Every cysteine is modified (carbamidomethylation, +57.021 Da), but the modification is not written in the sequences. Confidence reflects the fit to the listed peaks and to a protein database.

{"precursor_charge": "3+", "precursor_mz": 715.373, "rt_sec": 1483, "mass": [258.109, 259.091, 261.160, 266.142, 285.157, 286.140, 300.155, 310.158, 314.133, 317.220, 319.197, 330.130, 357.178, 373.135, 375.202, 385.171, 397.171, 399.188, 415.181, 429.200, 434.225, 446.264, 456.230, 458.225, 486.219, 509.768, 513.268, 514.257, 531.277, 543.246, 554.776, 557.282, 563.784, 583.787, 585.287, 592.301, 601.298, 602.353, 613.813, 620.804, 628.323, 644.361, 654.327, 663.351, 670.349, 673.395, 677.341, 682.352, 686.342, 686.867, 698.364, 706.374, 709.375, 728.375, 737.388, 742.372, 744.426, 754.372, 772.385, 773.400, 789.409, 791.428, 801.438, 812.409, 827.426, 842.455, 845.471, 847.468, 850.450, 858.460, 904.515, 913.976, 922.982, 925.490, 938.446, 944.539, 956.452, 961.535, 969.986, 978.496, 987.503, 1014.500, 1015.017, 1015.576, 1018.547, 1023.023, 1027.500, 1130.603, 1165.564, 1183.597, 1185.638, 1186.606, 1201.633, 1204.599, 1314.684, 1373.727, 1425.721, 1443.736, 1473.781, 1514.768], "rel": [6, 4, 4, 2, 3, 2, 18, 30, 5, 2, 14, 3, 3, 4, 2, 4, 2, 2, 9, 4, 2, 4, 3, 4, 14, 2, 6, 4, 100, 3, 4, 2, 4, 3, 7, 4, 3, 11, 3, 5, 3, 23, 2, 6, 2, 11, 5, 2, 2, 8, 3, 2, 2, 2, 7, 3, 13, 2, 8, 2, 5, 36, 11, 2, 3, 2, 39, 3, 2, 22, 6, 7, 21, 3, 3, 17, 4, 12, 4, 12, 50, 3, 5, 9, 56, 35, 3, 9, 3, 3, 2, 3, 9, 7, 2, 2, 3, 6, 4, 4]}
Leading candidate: VAEENKTK(+226.08)GGLFIPDTAK (prob. 90%)
Mods: biotinylation on K8 | Calculated monoisotopic mass: 2143.0983 Da | Intensity explained: 63% | Backbone bonds with an ion: 15 of 17 | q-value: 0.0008 | Source protein: Co-chaperonin GroES (groES, Q1D2S2) | Residues: 15-32 | Taxon: Myxococcus xanthus | Neutral mass: 2143.097 Da
Peak identities:
259.091	int. EE
261.160	int. LF
266.142	y5++
300.155	b3+
314.133	int. PDT
319.197	y3+
330.130	int. AEE
373.135	int. EEN
375.202	int. GGLF
385.171	int. PDTA
429.200	b4+
434.225	y4+
456.230	int. TK(+226.08)
513.268	y5-H2O+
531.277	y5+
543.246	b5+
554.776	b8-H2O++
563.784	b8++
620.804	b10++
644.361	y6+
677.341	b11++
682.352	y17+++
686.867	y11++
698.364	int. NKTK(+226.08)
709.375	parent-H2O+++
737.388	y12++
742.372	b12-NH3++
754.372	b7-H2O+
772.385	b7+
791.428	y7+
801.438	y13++
858.460	y14++
904.515	y8+
913.976	y15-H2O++
922.982	y15++
961.535	y9+
978.496	y16-H2O++
987.503	y16++
1014.500	y17-NH3++
1018.547	y10+
1023.023	y17++
1165.564	b9-H2O+
1473.781	y12+

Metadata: Species sampled: Myxococcus xanthus. The sample was digested using trypsin. Acquisition: HCD on Orbitrap Exploris 480.